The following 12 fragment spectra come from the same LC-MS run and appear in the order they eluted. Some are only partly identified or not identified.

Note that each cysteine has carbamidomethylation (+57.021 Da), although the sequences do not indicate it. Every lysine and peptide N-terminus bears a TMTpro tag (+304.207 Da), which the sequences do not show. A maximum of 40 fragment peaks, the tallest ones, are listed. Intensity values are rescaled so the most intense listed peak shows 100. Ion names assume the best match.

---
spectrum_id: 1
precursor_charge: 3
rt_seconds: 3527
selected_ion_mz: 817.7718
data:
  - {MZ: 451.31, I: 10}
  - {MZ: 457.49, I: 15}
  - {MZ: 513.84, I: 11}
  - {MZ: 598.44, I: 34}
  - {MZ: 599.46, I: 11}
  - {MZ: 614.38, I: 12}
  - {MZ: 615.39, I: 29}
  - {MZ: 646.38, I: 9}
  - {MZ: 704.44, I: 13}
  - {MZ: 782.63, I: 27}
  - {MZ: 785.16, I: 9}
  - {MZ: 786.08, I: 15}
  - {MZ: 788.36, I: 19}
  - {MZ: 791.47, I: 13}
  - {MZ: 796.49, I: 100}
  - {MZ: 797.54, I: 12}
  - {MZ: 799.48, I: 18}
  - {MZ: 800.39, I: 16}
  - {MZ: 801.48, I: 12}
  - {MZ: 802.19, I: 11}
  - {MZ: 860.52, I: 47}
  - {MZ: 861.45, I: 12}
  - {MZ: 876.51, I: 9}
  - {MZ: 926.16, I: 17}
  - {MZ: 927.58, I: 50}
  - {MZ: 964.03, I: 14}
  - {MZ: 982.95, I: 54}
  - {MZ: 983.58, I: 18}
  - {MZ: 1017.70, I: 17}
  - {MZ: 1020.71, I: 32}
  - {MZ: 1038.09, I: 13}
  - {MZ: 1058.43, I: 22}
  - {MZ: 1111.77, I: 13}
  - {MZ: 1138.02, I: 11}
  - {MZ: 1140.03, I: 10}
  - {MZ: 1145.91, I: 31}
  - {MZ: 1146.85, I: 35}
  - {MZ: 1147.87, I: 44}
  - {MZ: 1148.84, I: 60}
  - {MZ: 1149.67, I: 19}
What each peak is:
451.31,y1
598.44,y2
599.46,y2 13C
646.38,b3
788.36,b11^2
796.49,y10^2
860.52,b5
861.45,b5 13C
876.51,y4
927.58,b13^2
1017.70,y14^2
Peptide candidates:
1. LVEVDSSRQQEYDFK 85%
2. something else 15%
Explained intensity: 34%
Cleavages seen: 6 of 14
Residues whose order the peaks leave open: V2-E3, V4-D5, S6-E11, Y12-D13

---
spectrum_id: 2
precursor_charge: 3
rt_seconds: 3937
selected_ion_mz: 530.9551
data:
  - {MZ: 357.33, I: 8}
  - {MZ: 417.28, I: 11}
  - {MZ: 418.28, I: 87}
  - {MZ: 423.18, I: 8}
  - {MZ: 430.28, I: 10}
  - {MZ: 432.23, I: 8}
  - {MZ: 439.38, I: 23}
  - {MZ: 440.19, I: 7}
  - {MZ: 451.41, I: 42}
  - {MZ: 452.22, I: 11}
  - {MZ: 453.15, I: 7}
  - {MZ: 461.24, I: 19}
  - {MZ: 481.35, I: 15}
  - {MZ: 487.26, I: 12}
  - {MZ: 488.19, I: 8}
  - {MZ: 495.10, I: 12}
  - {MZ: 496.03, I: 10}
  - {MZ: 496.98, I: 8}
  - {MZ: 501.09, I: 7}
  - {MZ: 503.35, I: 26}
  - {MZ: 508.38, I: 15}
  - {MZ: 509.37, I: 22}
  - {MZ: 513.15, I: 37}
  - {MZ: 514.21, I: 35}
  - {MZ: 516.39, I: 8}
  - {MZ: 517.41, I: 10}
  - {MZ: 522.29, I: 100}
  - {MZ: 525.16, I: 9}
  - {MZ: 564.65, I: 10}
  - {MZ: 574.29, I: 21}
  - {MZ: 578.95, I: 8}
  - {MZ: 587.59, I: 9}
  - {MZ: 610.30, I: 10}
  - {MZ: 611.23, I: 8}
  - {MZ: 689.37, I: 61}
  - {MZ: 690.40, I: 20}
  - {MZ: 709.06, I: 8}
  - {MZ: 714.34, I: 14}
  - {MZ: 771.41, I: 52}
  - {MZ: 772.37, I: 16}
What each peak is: nothing assigned
Peptide candidates: unidentified

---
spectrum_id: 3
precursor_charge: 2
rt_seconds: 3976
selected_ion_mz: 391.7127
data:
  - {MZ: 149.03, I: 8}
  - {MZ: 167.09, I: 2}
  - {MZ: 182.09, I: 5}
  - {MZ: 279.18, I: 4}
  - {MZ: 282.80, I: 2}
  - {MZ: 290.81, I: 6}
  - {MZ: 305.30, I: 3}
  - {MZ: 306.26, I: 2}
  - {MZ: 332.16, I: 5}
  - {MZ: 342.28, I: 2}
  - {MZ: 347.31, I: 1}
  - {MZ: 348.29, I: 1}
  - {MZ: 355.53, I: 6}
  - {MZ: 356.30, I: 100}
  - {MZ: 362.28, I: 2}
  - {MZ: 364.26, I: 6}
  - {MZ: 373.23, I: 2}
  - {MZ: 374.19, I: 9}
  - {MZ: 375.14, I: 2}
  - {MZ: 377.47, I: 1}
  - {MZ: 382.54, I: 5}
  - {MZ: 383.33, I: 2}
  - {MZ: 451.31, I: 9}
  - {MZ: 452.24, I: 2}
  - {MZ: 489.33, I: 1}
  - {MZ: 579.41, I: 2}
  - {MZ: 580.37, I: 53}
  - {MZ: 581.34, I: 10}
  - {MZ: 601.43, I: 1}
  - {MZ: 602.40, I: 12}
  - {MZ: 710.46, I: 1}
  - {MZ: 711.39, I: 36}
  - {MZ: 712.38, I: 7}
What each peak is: nothing assigned
Peptide candidates: none found

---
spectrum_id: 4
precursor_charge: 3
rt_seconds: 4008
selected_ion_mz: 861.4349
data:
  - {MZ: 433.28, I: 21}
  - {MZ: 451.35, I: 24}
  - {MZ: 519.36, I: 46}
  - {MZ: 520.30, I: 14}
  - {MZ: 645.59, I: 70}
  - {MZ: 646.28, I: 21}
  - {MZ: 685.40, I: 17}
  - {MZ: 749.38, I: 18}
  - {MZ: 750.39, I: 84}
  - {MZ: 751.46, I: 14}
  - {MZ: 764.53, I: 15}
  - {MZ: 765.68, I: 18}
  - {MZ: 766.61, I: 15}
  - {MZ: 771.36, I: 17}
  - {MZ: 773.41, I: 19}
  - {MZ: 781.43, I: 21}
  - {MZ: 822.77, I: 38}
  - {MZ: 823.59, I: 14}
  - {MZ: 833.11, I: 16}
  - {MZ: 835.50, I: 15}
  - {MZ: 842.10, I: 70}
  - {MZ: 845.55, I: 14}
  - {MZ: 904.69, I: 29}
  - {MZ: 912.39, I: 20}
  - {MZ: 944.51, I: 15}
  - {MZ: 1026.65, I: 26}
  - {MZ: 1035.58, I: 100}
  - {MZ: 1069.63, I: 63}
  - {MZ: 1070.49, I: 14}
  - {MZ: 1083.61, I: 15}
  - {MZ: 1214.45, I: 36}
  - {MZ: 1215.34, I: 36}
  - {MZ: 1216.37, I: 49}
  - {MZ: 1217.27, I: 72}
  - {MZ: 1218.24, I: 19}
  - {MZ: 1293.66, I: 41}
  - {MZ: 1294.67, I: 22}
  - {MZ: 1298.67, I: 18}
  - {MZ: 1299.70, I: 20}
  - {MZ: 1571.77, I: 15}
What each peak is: nothing assigned
Peptide candidates: none found

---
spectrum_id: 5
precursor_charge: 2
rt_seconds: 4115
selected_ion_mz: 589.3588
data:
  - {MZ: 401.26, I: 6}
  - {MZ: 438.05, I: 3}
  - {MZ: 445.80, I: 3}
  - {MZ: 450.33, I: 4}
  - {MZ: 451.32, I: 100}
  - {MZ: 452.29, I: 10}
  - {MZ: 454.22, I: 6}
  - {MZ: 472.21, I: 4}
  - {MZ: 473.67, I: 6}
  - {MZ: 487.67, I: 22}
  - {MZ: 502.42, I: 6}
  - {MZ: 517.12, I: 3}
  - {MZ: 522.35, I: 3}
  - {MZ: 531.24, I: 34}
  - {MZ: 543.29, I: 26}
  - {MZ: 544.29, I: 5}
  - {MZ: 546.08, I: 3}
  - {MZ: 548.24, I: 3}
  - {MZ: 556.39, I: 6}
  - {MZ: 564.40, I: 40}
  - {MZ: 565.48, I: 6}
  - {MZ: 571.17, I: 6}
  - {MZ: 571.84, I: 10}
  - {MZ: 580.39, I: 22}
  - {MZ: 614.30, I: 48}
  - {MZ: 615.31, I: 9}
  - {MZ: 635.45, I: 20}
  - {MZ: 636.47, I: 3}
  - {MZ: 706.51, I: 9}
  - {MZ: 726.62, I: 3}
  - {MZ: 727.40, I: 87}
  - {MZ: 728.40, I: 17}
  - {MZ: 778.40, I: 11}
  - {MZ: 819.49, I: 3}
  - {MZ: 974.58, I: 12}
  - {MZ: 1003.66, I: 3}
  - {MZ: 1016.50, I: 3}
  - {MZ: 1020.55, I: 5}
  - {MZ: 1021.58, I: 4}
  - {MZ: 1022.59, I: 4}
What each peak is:
401.26,y3
472.21,y4
543.29,y5
544.29,y5 13C
564.40,b2
565.48,b2 13C
580.39,prec-H2O^2
614.30,y6
615.31,y6 13C
635.45,b3
636.47,b3 13C
706.51,b4
1003.66,b7
Peptide candidates:
1. QMAAALLR 45%
2. something else 55%

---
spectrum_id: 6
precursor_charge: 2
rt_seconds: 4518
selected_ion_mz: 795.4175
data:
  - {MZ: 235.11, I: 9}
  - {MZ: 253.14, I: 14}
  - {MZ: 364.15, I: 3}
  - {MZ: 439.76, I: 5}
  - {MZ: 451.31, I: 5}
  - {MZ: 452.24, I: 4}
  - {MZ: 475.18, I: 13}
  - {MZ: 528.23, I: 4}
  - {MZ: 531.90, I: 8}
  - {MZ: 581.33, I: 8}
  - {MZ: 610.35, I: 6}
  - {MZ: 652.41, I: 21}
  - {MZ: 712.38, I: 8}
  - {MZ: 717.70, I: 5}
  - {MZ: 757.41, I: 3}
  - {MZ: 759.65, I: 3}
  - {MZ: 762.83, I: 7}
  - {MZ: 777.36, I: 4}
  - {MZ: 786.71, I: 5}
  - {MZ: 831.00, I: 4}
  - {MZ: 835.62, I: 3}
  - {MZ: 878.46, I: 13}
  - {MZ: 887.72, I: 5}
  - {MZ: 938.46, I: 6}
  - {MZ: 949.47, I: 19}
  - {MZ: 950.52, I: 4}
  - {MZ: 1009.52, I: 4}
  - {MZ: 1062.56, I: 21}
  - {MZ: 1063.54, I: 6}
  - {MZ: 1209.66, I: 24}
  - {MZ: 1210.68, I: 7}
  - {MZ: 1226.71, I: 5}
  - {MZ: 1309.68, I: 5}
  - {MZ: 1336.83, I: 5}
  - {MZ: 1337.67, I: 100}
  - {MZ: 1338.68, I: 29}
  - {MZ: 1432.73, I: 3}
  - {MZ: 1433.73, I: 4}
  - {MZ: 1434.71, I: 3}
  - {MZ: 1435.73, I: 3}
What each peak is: nothing assigned
Peptide candidates: no reliable match

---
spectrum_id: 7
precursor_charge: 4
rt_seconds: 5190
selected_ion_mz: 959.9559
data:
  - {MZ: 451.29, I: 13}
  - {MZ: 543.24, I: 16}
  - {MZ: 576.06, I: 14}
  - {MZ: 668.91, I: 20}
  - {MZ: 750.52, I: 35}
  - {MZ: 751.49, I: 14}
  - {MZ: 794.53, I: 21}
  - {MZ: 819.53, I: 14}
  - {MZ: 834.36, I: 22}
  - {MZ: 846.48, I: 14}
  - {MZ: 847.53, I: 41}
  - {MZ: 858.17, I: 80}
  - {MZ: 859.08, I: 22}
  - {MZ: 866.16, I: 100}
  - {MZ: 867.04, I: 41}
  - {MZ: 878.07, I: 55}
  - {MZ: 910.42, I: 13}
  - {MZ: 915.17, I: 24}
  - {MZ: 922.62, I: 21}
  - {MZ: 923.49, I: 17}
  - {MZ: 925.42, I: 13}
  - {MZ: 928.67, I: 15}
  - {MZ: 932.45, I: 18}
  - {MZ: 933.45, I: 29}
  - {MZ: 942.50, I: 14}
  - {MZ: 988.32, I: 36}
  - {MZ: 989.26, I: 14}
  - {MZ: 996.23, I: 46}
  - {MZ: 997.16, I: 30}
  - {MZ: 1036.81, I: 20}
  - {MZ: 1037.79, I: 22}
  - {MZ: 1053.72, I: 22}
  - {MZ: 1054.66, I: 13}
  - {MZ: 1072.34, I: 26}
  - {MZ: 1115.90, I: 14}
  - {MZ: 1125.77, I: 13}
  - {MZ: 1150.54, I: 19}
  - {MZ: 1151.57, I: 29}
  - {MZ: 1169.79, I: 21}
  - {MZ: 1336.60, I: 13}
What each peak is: nothing assigned
Peptide candidates: none found

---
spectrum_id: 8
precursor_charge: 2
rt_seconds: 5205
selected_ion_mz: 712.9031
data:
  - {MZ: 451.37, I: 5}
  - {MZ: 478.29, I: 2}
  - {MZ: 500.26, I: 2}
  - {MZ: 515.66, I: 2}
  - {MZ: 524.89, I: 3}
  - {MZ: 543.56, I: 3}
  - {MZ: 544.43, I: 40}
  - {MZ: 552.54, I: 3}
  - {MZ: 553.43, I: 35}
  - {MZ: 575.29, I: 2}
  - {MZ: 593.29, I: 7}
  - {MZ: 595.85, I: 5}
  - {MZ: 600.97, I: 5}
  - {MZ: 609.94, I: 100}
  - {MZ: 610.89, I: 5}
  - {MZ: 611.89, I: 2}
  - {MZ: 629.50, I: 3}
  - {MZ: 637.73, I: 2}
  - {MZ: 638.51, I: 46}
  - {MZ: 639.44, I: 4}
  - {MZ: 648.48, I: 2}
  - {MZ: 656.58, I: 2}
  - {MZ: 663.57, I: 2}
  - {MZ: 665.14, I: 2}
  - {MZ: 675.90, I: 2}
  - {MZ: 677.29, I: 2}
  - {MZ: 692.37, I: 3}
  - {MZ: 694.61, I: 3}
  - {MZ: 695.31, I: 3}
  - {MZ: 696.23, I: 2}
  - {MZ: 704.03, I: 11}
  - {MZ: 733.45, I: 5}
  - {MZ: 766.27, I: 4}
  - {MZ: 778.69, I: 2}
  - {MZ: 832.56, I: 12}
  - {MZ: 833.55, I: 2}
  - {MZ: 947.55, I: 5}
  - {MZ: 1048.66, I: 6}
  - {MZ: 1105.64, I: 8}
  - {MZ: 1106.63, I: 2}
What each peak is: nothing assigned
Peptide candidates: not identified

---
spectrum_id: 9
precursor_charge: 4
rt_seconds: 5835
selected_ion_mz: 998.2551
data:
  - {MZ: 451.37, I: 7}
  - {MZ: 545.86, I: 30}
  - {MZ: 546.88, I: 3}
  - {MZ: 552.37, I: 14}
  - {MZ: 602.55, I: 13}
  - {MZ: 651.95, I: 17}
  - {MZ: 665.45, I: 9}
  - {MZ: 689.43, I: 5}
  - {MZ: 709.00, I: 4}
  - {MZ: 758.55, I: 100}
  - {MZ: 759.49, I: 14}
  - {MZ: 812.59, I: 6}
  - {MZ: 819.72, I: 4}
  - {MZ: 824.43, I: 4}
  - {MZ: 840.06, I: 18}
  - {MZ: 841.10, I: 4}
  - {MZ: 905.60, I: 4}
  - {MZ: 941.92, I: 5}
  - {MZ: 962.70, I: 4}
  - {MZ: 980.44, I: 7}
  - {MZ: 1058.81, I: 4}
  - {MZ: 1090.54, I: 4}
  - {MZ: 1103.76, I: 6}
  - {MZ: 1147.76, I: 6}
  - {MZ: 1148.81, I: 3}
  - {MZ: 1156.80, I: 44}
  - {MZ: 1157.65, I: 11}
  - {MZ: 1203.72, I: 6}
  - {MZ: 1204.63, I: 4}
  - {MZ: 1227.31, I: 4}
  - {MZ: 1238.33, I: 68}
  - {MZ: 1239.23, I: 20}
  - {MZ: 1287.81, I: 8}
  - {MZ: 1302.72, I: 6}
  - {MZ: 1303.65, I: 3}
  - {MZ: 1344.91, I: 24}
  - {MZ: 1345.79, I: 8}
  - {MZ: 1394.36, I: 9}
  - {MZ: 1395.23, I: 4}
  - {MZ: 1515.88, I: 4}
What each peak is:
451.37,y1
545.86,b8^2
552.37,y2
602.55,b9^2
651.95,b10^2
665.45,y3
689.43,b4
758.55,b12^2
812.59,y4
840.06,b13^2
905.60,b6
1058.81,y15^2
1090.54,b8
1147.76,y17-H2O^2
1156.80,y17^2 or y7
1203.72,b9
1204.63,b9 13C
1238.33,y18^2
1302.72,b10
1303.65,b10 13C
1344.91,y20^2
1394.36,y21^2
1515.88,b12
Peptide candidates:
1. GVEVTDNALVNVYPVGEDYYACTETNFITK 90%
Explained intensity: 78%
Cleavages seen: 12 of 29
Residues whose order the peaks leave open: G1-V4, T5-D6, N7-A8, N11-V12, P14-V15, G16-N26

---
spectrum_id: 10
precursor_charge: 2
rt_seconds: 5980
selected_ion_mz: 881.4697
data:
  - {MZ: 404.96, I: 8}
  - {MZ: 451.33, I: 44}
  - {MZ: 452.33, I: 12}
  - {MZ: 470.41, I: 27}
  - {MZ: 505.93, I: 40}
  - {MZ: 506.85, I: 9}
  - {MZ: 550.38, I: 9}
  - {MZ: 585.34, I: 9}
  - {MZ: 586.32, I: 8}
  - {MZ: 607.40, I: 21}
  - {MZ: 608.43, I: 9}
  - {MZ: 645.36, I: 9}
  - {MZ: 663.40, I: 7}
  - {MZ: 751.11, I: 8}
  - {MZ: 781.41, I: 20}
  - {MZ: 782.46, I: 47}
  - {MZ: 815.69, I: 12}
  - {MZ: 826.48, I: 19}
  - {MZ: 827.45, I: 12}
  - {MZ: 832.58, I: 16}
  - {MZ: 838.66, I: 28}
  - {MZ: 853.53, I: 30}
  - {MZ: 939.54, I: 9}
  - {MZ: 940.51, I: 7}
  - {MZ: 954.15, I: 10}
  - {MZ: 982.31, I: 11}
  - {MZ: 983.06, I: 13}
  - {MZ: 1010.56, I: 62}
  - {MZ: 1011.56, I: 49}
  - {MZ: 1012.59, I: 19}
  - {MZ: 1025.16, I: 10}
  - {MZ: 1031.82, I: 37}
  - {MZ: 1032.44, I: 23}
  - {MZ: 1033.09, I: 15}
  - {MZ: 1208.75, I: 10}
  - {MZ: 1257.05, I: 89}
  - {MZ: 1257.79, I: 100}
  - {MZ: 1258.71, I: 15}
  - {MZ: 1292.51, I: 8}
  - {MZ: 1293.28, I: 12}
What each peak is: nothing assigned
Peptide candidates: unassigned

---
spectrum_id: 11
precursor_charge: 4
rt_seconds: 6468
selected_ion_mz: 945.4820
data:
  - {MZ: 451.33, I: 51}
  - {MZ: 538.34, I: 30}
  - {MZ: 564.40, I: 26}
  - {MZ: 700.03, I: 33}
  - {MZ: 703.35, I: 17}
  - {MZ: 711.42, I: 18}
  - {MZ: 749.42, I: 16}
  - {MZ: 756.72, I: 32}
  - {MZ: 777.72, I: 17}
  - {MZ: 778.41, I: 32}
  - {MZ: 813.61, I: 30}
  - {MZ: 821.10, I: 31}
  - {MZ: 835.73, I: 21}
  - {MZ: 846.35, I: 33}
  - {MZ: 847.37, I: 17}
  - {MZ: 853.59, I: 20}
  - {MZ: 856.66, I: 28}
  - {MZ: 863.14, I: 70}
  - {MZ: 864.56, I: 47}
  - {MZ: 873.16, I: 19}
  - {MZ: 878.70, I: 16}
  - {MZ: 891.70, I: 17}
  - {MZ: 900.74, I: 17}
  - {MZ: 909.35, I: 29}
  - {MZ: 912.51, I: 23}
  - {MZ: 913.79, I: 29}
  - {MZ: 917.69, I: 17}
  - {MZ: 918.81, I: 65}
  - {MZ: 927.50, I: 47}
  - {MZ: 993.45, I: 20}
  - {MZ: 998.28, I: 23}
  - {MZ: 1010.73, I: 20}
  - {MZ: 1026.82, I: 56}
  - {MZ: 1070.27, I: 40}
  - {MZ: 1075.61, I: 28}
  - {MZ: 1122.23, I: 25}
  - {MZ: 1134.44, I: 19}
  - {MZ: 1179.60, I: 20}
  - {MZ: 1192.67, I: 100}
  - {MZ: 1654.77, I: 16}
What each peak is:
451.33,y1
538.34,y2
700.03,b9^2
821.10,b11^2
864.56,b12^2
993.45,b6
998.28,y16^2
1026.82,y17^2
1070.27,y18^2
1134.44,y19^2
Peptide candidates:
1. TTDEELEEM(+15.99)LESGNPAIFTSGIIDSQISK 90%
2. DLQANDTGRYFCLAANDQNNVTIMANLK 5%
Explained intensity: 29%
Cleavages seen: 8 of 28
Residues whose order the peaks leave open: T1-L6, E7-M9, N14-I27

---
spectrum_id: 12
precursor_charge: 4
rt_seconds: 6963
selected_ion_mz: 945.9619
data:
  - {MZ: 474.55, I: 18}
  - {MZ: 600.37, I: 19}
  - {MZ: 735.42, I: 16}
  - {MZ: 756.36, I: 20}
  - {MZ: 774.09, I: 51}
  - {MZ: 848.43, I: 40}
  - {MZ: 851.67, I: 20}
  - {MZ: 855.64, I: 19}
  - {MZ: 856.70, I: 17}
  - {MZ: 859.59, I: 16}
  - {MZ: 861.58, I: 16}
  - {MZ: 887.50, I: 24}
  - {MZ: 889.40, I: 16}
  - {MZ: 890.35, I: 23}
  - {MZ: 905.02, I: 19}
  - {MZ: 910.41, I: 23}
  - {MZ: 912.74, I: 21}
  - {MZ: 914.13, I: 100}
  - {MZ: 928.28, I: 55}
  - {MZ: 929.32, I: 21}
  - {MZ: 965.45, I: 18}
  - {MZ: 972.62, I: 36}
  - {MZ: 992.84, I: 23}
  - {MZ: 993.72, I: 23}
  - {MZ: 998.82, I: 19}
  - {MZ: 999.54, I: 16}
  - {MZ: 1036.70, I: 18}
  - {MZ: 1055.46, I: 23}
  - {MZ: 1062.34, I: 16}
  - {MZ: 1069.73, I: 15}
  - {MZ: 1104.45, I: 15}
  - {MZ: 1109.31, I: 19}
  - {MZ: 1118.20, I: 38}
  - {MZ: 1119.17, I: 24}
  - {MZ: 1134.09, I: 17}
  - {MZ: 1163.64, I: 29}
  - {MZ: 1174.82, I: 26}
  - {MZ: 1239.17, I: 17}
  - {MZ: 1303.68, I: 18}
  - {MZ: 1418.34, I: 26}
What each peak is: nothing assigned
Peptide candidates: no reliable match

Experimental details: organism=Homo sapiens. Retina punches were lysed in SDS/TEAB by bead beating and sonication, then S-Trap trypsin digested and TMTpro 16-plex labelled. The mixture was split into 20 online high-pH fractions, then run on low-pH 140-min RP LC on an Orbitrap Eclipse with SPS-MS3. Recorded for this sample: material: retina (macular punch inferior to fovea); mixed in multiplex: post-mortem interval 12 h and 18 h, 7 donors; fraction: high pH fraction 26% acetonitrile. Protease for the digest: trypsin. These are CID spectra acquired on Orbitrap Eclipse. Fragment masses are of low resolution, good to about 0.5 m/z.